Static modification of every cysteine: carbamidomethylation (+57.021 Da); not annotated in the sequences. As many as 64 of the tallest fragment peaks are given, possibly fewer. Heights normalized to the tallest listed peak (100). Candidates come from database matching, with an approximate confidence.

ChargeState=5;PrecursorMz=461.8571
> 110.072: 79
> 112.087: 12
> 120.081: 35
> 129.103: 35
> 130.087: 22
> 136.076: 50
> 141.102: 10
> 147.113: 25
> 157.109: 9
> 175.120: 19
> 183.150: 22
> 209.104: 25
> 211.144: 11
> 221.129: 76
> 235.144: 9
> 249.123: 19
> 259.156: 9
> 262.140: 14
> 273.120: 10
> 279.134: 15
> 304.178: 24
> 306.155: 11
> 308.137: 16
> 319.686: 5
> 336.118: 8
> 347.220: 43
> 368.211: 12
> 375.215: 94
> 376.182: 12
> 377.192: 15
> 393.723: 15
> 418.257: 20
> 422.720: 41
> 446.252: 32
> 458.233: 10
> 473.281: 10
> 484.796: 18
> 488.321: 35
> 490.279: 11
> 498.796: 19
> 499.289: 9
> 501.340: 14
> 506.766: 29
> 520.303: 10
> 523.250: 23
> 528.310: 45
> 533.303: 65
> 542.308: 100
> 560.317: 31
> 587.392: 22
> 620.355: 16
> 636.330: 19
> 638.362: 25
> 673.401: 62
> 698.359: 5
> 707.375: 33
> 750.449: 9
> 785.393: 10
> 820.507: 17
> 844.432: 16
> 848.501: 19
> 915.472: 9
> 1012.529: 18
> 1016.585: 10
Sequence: RFAAPSRPLSPLPAHALFNDK
P(correct): 0.99
Runners-up: none found
Mods: none; Elemental formula: C106H165N31O27; Mass error: -0.0 ppm; Intensity explained: 61%; Cleavages seen: 15 of 20; Protein match: Probable ATP-citrate synthase subunit 1 (B14D6.310, Q8X097); Neutral mass: 2304.249 Da
What each peak is:
- 147.11: y1
- 262.14: y2
- 376.18: y3
- 523.25: y4
- 636.33: y5
- 707.38: y6
- 844.43: y7
- 422.72: y7++
- 915.47: y8
- 1012.53: y9
- 506.77: y9++
- 304.18: b2
- 375.22: b3
- 446.25: b4
- 393.72: b7++
- 498.80: b9++
- 542.31: b10++
- 129.10: y1-H2O
- 130.09: y1-NH3
- 490.28: b9-NH3++
- 533.30: b10-H2O++
- 347.22: a3
- 418.26: a4
- 183.15: internal PL-CO
- 209.10: internal AH
- 211.14: internal PL
- 306.16: internal PAH
- 377.19: internal PAHA
- 638.36: internal PSRPLS
- 110.07: imm(H)
- 112.09: imm(R-NH3)
- 120.08: imm(F)

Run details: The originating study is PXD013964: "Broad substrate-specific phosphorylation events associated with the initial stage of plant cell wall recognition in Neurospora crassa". Organism of origin: Neurospora crassa. Conditions of this sample: strain: FGSC 2489; genotype: wild type; medium: Vogel's salts, pre-grown on 2% sucrose; treatment: D-xylose; dose: 2 mM; time: 2 minute. The digest was prepared with trypsin. Which instrument? Q Exactive.